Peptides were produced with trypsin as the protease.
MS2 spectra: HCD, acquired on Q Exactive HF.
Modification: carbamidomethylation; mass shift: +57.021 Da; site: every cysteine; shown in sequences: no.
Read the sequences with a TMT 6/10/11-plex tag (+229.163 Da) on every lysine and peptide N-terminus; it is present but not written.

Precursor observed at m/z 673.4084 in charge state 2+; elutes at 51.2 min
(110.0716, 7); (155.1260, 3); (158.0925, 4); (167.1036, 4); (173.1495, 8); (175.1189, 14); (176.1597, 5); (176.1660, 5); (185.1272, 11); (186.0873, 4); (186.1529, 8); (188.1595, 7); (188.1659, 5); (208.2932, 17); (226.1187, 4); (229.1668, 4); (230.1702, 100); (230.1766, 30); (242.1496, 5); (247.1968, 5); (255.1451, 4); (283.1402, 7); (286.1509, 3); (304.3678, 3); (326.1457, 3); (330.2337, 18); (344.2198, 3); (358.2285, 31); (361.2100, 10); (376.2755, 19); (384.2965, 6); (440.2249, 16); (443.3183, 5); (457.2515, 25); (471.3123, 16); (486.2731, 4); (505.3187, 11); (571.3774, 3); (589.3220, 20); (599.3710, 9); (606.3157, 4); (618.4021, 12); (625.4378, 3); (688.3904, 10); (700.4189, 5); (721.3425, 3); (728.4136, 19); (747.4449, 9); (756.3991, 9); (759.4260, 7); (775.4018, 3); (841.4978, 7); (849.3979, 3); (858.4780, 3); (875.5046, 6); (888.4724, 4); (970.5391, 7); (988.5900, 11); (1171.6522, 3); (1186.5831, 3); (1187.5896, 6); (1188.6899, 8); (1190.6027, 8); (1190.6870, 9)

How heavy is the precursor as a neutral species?
Neutral mass: 1344.802 Da; formula: (m/z − 1.00728) × 2.

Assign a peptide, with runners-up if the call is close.
1. QLQELEK (confidence 85%)
2. QIQELEK (confidence 15%)

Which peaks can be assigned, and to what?
230.1702 whole tag, 358.2285 b1, 728.4136 b4, 376.2755 y1, 330.2337 a1, 471.3123 b2, 618.4021 y3, 988.5900 y6, 505.3187 y2, 599.3710 b3, 747.4449 y4, 970.5391 b6, 841.4978 b5, 875.5046 y5, 443.3183 a2, 700.4189 a4, 858.4780 y5-NH3, 571.3774 a3

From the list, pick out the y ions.
y1, y2, y3, y4, y5 and y6.